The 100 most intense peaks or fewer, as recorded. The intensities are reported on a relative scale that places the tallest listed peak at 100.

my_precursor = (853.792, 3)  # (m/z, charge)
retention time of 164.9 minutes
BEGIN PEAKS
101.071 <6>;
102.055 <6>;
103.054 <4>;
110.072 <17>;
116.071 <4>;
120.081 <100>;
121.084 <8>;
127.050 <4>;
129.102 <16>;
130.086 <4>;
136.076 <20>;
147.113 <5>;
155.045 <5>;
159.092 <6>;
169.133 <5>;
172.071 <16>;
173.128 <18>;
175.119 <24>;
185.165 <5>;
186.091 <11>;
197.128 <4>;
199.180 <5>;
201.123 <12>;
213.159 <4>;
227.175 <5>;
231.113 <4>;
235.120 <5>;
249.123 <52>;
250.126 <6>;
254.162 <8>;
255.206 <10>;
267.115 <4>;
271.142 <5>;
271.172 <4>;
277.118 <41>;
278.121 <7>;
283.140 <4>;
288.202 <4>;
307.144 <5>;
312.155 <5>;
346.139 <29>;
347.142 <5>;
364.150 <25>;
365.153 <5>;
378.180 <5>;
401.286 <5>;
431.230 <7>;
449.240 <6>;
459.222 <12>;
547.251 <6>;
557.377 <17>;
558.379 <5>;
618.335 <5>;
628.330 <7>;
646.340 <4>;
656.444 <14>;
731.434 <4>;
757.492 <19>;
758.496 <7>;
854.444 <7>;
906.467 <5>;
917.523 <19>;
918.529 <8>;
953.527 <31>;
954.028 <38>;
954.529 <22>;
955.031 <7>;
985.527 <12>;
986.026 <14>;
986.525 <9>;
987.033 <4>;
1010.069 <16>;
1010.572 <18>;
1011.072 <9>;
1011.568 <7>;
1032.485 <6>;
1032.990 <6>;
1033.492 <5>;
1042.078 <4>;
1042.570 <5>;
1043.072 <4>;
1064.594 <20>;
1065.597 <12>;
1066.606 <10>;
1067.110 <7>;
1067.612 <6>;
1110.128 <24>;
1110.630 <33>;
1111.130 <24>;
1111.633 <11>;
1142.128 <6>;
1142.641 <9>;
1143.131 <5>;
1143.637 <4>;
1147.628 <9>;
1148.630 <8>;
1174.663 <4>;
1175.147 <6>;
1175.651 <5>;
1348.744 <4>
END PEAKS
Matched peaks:
immonium F	120.081
a2	249.123
b2	277.118
y17-CH4SO++ isotope	954.028
y20-CH4SO++ isotope	1110.630
y17-CH4SO++	953.527
b3-H2O	346.139
b3	364.150
y20-CH4SO++	1110.128
y1	175.119
y20-CH4SO++ 2nd isotope	1111.130
y17-CH4SO++ 2nd isotope	954.529
y9	1064.594
y8	917.523
y7	757.492
int. SI-CO	173.128
y18-CH4SO++ isotope	1010.572
immonium H	110.072
y5	557.377
y18-CH4SO++	1010.069
y17++ isotope	986.026
y6	656.444
int. SI	201.123
b4-H2O	459.222
y17++	985.527
y9 isotope	1065.597
y20-CH4SO++ 3rd isotope	1111.633
y9 2nd isotope	1066.606
y10-CH4SO	1147.628
y18-CH4SO++ 2nd isotope	1011.072
y17++ 2nd isotope	986.525
y8 isotope	918.529
y10-CH4SO isotope	1148.630
immonium F isotope	121.084
int. PR	254.162
y7 isotope	758.496
b2 isotope	278.121
y18-CH4SO++ 3rd isotope	1011.568
y17-CH4SO++ 3rd isotope	955.031
a2 isotope	250.126
y9 3rd isotope	1067.612
y20++	1142.128
immonium E	102.055
y5 isotope	558.379
b3-H2O isotope	347.142
y3	401.286
b3 isotope	365.153
b11++	618.335
int. IL-CO	199.180
int. VL-CO	185.165
int. IL	227.175
int. PH	235.120
int. VL	213.159
b12	1348.744
int. PRPHAS	646.340
y17++ 3rd isotope	987.033
y18++	1042.078
y2	288.202
Interpretation: FESILPRPHASIM[Oxidation]FC[Carbamidomethyl]TVGVLLR, confident, 99%
Modified residues: oxidation on M13 and carbamidomethylation on C15 | Theoretical neutral mass: 2558.3502 Da | Protein match: ATP-dependent RNA helicase A (DHX9, Q08211) | Residues: 475-496 | Residues the ladder does not order: F1-E2, P6-S11, G18-V19

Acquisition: Origin (species): Homo sapiens. Conditions of this sample: material: peripheral blood mononuclear cells; treatment: untreated control; extract: nuclear proteins; method: Q Exactive LC-MS/MS. Digestion protease: trypsin. MS2 fragmentation method: HCD.